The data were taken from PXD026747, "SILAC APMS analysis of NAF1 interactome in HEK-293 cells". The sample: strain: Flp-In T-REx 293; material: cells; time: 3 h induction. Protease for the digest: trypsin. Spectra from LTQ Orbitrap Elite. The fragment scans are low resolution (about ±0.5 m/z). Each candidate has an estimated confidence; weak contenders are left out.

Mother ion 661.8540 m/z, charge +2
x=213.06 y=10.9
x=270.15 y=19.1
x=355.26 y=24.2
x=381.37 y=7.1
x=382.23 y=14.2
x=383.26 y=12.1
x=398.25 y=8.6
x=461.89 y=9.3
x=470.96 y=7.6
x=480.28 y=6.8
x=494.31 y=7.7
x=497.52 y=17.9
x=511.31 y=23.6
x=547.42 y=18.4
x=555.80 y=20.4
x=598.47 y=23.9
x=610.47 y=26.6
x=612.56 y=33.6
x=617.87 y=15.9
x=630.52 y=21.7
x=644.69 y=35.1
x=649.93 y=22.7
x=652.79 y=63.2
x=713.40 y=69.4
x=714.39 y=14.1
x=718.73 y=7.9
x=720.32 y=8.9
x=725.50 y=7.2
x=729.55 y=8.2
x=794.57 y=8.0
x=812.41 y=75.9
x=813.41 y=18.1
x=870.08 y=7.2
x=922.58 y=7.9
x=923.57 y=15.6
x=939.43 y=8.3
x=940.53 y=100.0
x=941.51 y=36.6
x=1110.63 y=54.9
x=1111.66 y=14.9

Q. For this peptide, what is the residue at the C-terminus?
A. The residue is arginine (R).

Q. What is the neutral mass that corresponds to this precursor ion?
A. The calculation (m/z − 1.00728) × 2 returns 1321.693 Da.

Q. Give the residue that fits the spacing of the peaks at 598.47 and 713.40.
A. The residue mass of aspartate (D) is 115.03, which matches the gap of 114.93.

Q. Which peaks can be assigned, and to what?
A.
382.23 → y4
598.47 → y6 +TD
713.40 → y7 +D
812.41 → y8 +V
940.53 → y9 +Q
470.96 → y9^2
1110.63 → y11 +GI
555.80 → y11^2
612.56 → y12^2 +L
270.15 → b3 +VLG
511.31 → b5 +IQ
610.47 → b6 +V
725.50 → b7 +D
480.28 → y5-NH3
922.58 → y9-H2O
461.89 → y9-H2O^2
494.31 → b5-NH3
923.57 → b9-H2O
355.26 → a4
652.79 → precursor-H2O^2
714.39 → y7 M+1
813.41 → y8 M+1
1111.66 → y11 M+1

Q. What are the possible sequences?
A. VLGIQVDTDGSGR(+6.02) (99%)